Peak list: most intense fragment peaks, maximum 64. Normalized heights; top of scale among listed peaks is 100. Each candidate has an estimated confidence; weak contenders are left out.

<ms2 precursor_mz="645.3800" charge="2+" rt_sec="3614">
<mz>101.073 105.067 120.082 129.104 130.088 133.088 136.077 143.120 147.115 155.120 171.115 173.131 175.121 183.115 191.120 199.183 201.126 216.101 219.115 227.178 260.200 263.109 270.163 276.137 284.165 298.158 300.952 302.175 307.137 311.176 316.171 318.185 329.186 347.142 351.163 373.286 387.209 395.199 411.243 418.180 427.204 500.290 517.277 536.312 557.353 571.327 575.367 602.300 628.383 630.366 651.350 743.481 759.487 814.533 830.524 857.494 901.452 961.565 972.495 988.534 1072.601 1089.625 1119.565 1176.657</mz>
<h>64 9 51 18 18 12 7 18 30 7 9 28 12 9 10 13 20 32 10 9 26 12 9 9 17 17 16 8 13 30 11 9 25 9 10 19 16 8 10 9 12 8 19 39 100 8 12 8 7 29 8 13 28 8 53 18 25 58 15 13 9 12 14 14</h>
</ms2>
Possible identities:
1. LSQMALAW[Oxidation]LLK: 80%
2. LSQM[Oxidation]ALAWLLK: 10%
The peaks do not settle the modification site.
Neutral mass: 1288.745 Da
Peak labels (first sequence): 101.073 = immonium Q, 129.104 = y1-H2O, 130.088 = y1-NH3, 147.115 = y1, 173.131 = a2, 183.115 = b2-H2O, 201.126 = b2, 260.200 = y2, 311.176 = b3-H2O, 316.171 = MAL internal, 329.186 = b3, 347.142 = SQM internal, 373.286 = y3, 387.209 = LAW[Oxidation] internal, 418.180 = SQMA internal, 500.290 = LAW[Oxidation]L internal, 557.353 = y4-H2O, 575.367 = y4, 759.487 = y6, 830.524 = y7, 961.565 = y8, 1072.601 = y9-NH3, 1089.625 = y9, 1176.657 = y10

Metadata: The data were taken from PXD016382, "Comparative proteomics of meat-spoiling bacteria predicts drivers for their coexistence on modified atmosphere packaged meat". The digest was prepared with trypsin. Fragmentation: HCD; instrument: Q Exactive HF-X.